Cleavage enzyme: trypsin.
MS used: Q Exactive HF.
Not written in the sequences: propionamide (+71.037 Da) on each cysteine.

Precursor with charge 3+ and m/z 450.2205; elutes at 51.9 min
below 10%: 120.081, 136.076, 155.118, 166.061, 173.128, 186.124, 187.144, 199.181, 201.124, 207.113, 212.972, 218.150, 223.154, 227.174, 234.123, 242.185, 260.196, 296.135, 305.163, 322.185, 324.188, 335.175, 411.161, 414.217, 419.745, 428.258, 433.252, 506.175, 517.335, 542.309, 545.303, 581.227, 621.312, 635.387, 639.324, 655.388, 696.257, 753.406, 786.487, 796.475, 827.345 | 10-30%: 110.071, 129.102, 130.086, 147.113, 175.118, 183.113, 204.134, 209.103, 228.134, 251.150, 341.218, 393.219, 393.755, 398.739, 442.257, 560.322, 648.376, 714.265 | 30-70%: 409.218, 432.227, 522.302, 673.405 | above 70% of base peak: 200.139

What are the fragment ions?
175.118: y1 +R, 322.185: y2 +F, 409.218: y3 +S, 522.302: y4 +I, 635.387: y5 +I, 209.103: b2 +AH, 296.135: b3 +S, 411.161: b4 +N(deam), 714.265: b7 +STD, 827.345: b8 +I, 305.163: y2-NH3, 581.227: b6-H2O, 696.257: b7-H2O, 110.071: H immonium, 120.081: F immonium

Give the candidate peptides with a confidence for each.
AHSN(deam)STDIISFR
Confidence in the match: 0.99

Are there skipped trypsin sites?
The peptide contains none.

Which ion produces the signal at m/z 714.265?
It is b7 at m/z 714.265: the first 7 residues (AHSNSTD), charge 1+.

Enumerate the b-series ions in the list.
b2, b3, b4, b7 and b8.